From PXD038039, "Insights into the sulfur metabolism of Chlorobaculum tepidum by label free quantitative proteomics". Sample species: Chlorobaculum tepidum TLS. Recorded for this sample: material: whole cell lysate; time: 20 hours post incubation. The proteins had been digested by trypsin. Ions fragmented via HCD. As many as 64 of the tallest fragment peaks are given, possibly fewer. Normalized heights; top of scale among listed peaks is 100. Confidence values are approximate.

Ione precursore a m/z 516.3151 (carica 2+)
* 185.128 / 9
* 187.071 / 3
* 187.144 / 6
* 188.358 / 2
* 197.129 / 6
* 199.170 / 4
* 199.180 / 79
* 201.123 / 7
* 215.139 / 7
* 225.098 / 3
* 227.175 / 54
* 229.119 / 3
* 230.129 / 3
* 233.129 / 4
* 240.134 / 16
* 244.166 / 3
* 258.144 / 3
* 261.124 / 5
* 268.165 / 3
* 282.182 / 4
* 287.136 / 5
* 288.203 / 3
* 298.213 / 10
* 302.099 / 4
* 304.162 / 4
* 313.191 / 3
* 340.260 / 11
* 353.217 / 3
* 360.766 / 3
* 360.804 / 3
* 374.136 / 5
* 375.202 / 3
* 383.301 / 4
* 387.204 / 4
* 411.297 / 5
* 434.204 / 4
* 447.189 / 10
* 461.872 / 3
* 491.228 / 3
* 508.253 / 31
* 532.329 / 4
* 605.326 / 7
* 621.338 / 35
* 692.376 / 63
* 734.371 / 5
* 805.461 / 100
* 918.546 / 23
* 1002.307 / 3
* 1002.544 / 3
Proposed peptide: ILLAIGFER - 0.99
Mods: none
Elemental formula: C49H82N12O12
Monoisotopic mass: 1030.6175 Da
Precursor error: -1.8 ppm
Share of listed intensity explained: 75%
Backbone bonds with an ion: 6 of 8
Protein: Type-4 uracil-DNA glycosylase (CT0206, Q8KFW4)
Protein's organism: Chlorobaculum tepidum
Measured neutral mass: 1030.616 Da
Stretches of unproven order: G6-F7, E8-R9
Matched peaks:
* 185.128 / 9 (internal-LA)
* 187.071 / 3 (?)
* 187.144 / 6 (?)
* 188.358 / 2 (?)
* 197.129 / 6 (?)
* 199.170 / 4 (?)
* 199.180 / 79 (a2)
* 201.123 / 7 (?)
* 215.139 / 7 (?)
* 225.098 / 3 (?)
* 227.175 / 54 (b2)
* 229.119 / 3 (?)
* 230.129 / 3 (?)
* 233.129 / 4 (?)
* 240.134 / 16 (?)
* 244.166 / 3 (?)
* 258.144 / 3 (?)
* 261.124 / 5 (?)
* 268.165 / 3 (?)
* 282.182 / 4 (?)
* 287.136 / 5 (y2-NH3)
* 288.203 / 3 (?)
* 298.213 / 10 (internal-LLA)
* 302.099 / 4 (?)
* 304.162 / 4 (y2)
* 313.191 / 3 (?)
* 340.260 / 11 (b3)
* 353.217 / 3 (?)
* 360.766 / 3 (?)
* 360.804 / 3 (?)
* 374.136 / 5 (?)
* 375.202 / 3 (?)
* 383.301 / 4 (a4)
* 387.204 / 4 (?)
* 411.297 / 5 (b4)
* 434.204 / 4 (y3-NH3)
* 447.189 / 10 (?)
* 461.872 / 3 (?)
* 491.228 / 3 (y4-NH3)
* 508.253 / 31 (y4)
* 532.329 / 4 (?)
* 605.326 / 7 (?)
* 621.338 / 35 (y5)
* 692.376 / 63 (y6)
* 734.371 / 5 (?)
* 805.461 / 100 (y7)
* 918.546 / 23 (y8)
* 1002.307 / 3 (?)
* 1002.544 / 3 (?)